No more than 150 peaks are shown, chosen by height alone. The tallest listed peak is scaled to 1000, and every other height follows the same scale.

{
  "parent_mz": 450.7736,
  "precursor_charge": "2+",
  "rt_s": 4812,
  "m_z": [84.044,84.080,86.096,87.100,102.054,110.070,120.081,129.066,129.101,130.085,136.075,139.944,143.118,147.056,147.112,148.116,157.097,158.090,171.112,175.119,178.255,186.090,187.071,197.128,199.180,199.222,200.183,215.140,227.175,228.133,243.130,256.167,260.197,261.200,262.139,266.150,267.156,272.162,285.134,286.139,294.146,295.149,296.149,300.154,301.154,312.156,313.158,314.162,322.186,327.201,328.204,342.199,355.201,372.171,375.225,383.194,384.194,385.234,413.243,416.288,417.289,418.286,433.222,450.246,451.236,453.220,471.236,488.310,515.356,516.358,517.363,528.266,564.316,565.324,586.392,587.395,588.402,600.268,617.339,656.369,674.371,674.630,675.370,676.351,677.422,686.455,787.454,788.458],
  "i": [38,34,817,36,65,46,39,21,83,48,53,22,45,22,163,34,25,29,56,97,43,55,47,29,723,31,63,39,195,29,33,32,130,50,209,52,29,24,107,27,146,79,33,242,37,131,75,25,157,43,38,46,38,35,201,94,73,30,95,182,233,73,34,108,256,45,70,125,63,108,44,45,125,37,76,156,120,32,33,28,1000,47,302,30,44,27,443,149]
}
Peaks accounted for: 84.04 immonium E-18 | 84.08 immonium K-17 | 86.10 immonium L/I | 87.10 immonium L/I 13C | 102.05 immonium E | 129.10 y1-18 | 130.09 y1-17 | 143.12 internal LG-28 | 147.11 y1 | 148.12 y1 13C | 171.11 internal LG | 187.07 internal GE | 199.18 a2 | 200.18 a2 13C | 227.18 b2 | 262.14 y2 | 300.15 internal LGE | 342.20 internal ILD | 375.23 y3 | 413.24 b4 | 488.31 y4 | 656.37 y6-18 | 674.37 y6 | 675.37 y6 13C | 787.45 y7 | 788.46 y7 13C
Likeliest peptide: ILGEILDK (near certain, 99%)
Mods: none
Molecular formula: C41H73N9O13
Precursor mass error: -0.2 ppm
Share of listed intensity explained: 56%
Bond coverage: 6 of 7
Measured neutral mass: 899.533 Da
Residues the ladder does not order: G3-E4

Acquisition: Protease for the digest: trypsin. Fragmented by HCD.